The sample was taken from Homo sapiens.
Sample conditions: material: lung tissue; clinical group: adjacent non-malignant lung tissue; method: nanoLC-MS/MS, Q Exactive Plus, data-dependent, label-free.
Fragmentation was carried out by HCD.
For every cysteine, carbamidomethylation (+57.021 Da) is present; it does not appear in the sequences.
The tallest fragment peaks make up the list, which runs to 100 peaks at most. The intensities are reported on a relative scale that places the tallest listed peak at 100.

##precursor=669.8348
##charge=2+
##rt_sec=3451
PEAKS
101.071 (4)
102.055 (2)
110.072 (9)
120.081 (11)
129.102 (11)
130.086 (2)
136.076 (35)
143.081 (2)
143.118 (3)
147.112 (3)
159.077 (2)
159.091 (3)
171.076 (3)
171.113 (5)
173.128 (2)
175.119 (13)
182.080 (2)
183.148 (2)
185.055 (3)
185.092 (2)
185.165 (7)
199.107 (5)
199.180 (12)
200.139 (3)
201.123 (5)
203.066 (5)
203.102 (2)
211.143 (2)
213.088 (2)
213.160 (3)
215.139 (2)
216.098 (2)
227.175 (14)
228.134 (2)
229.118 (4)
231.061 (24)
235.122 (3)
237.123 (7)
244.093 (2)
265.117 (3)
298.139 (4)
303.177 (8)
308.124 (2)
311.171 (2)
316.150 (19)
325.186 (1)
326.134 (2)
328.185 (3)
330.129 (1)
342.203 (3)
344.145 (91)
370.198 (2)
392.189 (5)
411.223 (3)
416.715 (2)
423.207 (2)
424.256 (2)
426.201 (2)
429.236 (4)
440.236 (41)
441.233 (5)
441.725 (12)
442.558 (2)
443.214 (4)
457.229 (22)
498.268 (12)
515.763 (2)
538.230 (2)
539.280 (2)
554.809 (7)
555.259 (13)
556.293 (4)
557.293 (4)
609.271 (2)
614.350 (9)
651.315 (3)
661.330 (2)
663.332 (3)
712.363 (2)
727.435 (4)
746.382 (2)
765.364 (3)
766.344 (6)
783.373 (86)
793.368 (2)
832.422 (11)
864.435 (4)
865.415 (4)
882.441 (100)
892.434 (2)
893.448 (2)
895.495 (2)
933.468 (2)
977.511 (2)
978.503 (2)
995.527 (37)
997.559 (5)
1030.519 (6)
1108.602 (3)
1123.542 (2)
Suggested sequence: DDLLVDLDHQR [0.99]
Modified residues: none; Theoretical neutral mass: 1337.6575 Da; Error: -1.9 ppm; Bond coverage: 8 of 10; Protein match: Myosin-9 (MYH9, P35579); Organism: Homo sapiens; Residues whose order the peaks leave open: D6-L7
Fragment matches: 101.071 is imm(Q) | 110.072 is imm(H) | 175.119 is y1+ | 185.165 is internal-LV-CO | 199.180 is internal-LL-CO | 201.123 is internal-DL-CO | 203.066 is a2+ | 213.160 is internal-LV | 227.175 is internal-LL | 229.118 is internal-DL | 231.061 is b2+ | 303.177 is y2+ | 316.150 is a3+ | 326.134 is b3-H2O+ | 328.185 is internal-LVD | 342.203 is internal-DLL | 344.145 is b3+ | 392.189 is y6++ | 423.207 is y3-NH3+ | 429.236 is a4+ | 440.236 is y3+ | 441.725 is y7++ | 443.214 is internal-VDLD | 457.229 is b4+ | 498.268 is y8++ | 554.809 is y9++ | 555.259 is y4+ | 556.293 is b5+ | 651.315 is y5-NH3+ | 765.364 is y6-H2O+ | 766.344 is y6-NH3+ | 783.373 is y6+ | 864.435 is y7-H2O+ | 865.415 is y7-NH3+ | 882.441 is y7+ | 977.511 is y8-H2O+ | 978.503 is y8-NH3+ | 995.527 is y8+ | 1108.602 is y9+